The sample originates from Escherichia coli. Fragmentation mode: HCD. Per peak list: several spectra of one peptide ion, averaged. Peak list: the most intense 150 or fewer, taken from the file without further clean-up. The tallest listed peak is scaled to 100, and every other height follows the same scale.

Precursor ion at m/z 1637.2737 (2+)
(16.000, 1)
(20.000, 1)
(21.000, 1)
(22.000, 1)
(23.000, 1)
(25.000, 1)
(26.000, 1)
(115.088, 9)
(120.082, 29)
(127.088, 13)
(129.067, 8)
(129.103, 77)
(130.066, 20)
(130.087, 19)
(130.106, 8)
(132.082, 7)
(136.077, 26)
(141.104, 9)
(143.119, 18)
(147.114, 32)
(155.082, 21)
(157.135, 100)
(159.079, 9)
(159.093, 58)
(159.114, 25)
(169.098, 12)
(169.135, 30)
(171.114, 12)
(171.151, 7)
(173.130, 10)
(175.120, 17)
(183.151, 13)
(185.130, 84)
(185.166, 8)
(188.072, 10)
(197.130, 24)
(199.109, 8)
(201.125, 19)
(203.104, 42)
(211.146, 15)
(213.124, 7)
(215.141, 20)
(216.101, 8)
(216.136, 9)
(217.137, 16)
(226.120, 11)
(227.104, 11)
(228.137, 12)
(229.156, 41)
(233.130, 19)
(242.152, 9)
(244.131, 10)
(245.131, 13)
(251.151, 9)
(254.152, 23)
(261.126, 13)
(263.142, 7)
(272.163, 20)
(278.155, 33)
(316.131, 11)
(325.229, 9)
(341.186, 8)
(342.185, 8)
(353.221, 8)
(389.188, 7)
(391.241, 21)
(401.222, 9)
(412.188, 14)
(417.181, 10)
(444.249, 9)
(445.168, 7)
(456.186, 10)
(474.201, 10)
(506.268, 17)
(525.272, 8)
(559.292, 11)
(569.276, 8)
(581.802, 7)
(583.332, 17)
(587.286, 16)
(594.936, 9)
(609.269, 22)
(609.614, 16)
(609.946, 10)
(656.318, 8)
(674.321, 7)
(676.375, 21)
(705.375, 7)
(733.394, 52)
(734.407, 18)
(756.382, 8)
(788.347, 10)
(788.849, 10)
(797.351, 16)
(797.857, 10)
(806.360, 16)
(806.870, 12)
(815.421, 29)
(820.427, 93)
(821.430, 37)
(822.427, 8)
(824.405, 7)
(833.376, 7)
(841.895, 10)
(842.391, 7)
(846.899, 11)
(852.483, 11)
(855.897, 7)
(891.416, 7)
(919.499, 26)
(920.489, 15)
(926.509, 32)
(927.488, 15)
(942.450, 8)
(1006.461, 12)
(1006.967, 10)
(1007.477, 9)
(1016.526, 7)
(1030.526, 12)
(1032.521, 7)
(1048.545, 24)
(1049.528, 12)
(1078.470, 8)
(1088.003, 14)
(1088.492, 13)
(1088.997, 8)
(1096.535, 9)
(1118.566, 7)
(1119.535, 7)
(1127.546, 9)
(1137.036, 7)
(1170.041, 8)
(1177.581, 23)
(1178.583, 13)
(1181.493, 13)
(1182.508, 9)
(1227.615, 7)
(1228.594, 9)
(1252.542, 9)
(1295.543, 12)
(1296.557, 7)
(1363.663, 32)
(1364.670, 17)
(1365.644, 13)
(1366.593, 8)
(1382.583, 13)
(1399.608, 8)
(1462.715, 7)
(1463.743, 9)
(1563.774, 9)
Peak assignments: y1+ at 147.114, y2+ at 278.155, y3+ at 391.241, y4+ at 506.268, y6+ at 676.375, y7+ at 733.394, y8+ at 820.427, y9+ at 919.499, y10+ at 1048.545, y11+ at 1177.581, y12+ at 1363.663, y14+ at 1563.774, b2+ at 185.130, b3+ at 272.163, b9+ at 1032.521, b15++ at 855.897, y1-H2O+ at 129.103, y1-NH3+ at 130.087, y2-NH3+ at 261.126, y10-H2O+ at 1030.526, y21-H2O++ at 1170.041, b3-H2O+ at 254.152, b4-H2O+ at 353.221, b15-H2O++ at 846.899, a2+ at 157.135, internal GL-CO at 143.119, internal AS at 159.079, internal GL at 171.114, internal TV-CO at 173.130, internal TV at 201.125, internal SK at 216.136, internal IM-CO at 217.137, internal VSG-H2O at 226.120, internal GGL at 228.137, internal VSG at 244.131, internal IM at 245.131, internal WE at 316.131, internal WEE at 445.168, imm F at 120.082, imm W at 159.093, y1-H2O+ M+1 at 130.106, y7+ M+1 at 734.407, y8+ M+1 at 821.430, y8+ M+2 at 822.427, y9+ M+1 at 920.489, y11+ M+1 at 1178.583, y12+ M+1 at 1364.670
Top hit: LASVDQFRDSM[Oxidation]DNSKTVWEEVSGGLDIMK, 98%
Formula: C139H221N37O50S2; Matched intensity: 49%; Cleavages seen: 15 of 28; Protein match: Energy-dependent translational throttle protein EttA (ettA, P0A9W3); Position in protein: 388-416